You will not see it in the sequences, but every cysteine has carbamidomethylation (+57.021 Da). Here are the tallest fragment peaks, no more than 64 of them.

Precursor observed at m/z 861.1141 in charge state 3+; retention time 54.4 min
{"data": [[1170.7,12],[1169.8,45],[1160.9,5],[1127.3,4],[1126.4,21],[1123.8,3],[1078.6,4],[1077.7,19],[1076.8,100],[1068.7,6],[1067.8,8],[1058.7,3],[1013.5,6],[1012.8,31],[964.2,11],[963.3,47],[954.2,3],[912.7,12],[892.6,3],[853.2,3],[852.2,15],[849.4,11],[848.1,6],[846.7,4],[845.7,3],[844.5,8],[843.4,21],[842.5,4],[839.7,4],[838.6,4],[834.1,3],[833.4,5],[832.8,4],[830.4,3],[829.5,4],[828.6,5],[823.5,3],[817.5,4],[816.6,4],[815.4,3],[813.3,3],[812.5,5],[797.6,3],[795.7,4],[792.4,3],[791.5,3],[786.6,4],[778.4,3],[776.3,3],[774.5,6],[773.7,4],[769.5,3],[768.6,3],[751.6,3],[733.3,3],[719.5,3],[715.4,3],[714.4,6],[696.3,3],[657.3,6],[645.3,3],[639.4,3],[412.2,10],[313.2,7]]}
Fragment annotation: y14++ (812.5); y15++ (848.1); y16++ (912.7); y17++ (963.3); y18++ (1012.8); y19++ (1076.8); y20++ (1126.4); y21++ (1169.8); b6+ (657.3); b4-H2O+ (412.2)
First choice: DQSVQVTEAIQAVLLAEVQQHM[Oxidation]K
ID confidence: 90%
Backbone bonds with an ion: 8 of 22 | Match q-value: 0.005 | Precursor neutral mass: 2580.320 Da

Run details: Conditions of this sample: run type: standard; material: synthetic tryptic peptide pool. Recorded with CID fragmentation (instrument: Orbitrap Fusion ETD). Fragment m/z values are accurate only to about 0.5. Source: synthetic peptides.